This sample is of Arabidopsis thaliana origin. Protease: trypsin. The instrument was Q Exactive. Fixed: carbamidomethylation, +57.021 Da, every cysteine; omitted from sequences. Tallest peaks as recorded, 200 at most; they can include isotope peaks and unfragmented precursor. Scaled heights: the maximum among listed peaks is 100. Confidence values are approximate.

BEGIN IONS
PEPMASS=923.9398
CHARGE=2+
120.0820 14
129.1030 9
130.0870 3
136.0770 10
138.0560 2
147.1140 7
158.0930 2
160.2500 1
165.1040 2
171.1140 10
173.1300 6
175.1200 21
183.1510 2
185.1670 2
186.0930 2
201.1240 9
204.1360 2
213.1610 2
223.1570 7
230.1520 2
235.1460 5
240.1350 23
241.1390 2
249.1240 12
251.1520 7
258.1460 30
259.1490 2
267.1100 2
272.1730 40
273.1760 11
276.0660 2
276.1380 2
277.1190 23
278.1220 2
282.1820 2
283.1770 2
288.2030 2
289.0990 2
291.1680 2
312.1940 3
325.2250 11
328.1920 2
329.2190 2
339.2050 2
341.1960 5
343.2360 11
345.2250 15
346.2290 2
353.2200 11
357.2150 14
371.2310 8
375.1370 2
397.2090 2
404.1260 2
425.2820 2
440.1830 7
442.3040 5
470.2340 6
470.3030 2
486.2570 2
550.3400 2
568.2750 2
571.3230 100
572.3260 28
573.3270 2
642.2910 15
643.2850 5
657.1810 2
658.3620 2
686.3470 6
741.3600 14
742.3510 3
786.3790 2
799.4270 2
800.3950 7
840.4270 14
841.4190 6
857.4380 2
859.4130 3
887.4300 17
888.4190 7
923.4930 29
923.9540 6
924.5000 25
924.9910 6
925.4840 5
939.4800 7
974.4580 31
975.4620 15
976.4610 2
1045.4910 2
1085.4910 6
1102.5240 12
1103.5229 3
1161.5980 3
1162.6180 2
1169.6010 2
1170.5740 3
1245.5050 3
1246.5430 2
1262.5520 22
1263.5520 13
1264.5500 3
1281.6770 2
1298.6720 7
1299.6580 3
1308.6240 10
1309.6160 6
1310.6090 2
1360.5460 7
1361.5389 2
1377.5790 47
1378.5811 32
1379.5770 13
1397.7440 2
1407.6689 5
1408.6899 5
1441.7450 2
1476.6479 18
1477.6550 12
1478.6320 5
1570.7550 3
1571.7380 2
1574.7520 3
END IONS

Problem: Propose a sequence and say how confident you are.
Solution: IGSLVDCQSSNDPEGLR (firm)

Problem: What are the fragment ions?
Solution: 175.1200 [y(1)+ +R], 288.2030 [y(2)+ +L], 345.2250 [y(3)+ +G], 571.3230 [y(5)+ +PE], 686.3470 [y(6)+ +D], 800.3950 [y(7)+ +N], 887.4300 [y(8)+ +S], 974.4580 [y(9)+ +S], 1102.5240 [y(10)+ +Q], 1262.5520 [y(11)+ +C], 1377.5790 [y(12)+ +D], 1476.6479 [y(13)+ +V], 171.1140 [b(2)+ +IG], 258.1460 [b(3)+ +S], 371.2310 [b(4)+ +L], 470.3030 [b(5)+ +V], 158.0930 [y(1)-NH3+], 1085.4910 [y(10)-NH3+], 1360.5460 [y(12)-NH3+], 240.1350 [b(3)-H2O+], 353.2200 [b(4)-H2O+], 230.1520 [a(3)+], 343.2360 [a(4)+], 442.3040 [a(5)+], 173.1300 [internal SL-CO], 185.1670 [internal LV-CO], 201.1240 [internal SL], 213.1610 [internal LV], 276.0660 [internal DC], 289.0990 [internal CQ], 357.2150 [internal GSLV], 375.1370 [internal VDC], 397.2090 [internal PEGL], 404.1260 [internal DCQ], 241.1390 [b(3)-H2O+ isotope], 259.1490 [b(3)+ isotope], 346.2290 [y(3)+ isotope], 572.3260 [y(5)+ isotope], 573.3270 [y(5)+ 2nd isotope], 975.4620 [y(9)+ isotope], 976.4610 [y(9)+ 2nd isotope], 1103.5229 [y(10)+ isotope], 1263.5520 [y(11)+ isotope], 1264.5500 [y(11)+ 2nd isotope], 1361.5389 [y(12)-NH3+ isotope], 1378.5811 [y(12)+ isotope], 1379.5770 [y(12)+ 2nd isotope], 1477.6550 [y(13)+ isotope]

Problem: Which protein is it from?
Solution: Protein mago nashi homolog (MAGO, O23676), residues 108 to 124 (shared; other genes: 1).